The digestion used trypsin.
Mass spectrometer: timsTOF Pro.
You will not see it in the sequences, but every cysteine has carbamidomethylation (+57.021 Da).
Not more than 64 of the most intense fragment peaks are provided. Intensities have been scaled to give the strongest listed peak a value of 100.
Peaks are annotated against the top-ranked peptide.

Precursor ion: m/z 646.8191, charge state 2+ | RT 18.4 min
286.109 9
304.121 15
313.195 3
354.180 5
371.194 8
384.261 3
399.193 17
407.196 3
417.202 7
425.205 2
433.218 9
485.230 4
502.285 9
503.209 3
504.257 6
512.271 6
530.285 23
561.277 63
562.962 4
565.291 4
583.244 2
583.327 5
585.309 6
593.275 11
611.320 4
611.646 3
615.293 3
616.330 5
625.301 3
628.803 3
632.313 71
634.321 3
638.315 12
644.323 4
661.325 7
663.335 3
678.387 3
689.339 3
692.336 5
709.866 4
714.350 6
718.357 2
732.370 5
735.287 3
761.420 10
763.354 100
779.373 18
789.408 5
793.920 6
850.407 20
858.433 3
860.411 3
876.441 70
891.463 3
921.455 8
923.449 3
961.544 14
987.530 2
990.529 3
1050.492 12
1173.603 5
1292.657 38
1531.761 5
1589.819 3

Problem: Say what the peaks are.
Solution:
- y4, 433.218
- y5, 504.257
- y6, 561.277
- y7, 632.313
- y8, 763.354
- y9, 876.441
- b3, 304.121
- b4, 417.202
- b5, 530.285
- b6, 661.325
- b7, 732.370
- b9, 860.411
- y7-NH3, 615.293
- y9-H2O, 858.433
- b3-H2O, 286.109
- b4-H2O, 399.193
- b5-H2O, 512.271
- b7-H2O, 714.350
- precursor-NH3²⁺, 638.315

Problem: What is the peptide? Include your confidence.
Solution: TDSILMAGAGNSR (almost certain)

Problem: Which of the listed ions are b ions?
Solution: b3, b4, b5, b6, b7 and b9.

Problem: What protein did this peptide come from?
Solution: Methyltransferase protein 13 (AM587_10002825, W2HLM7), residues 41 to 53.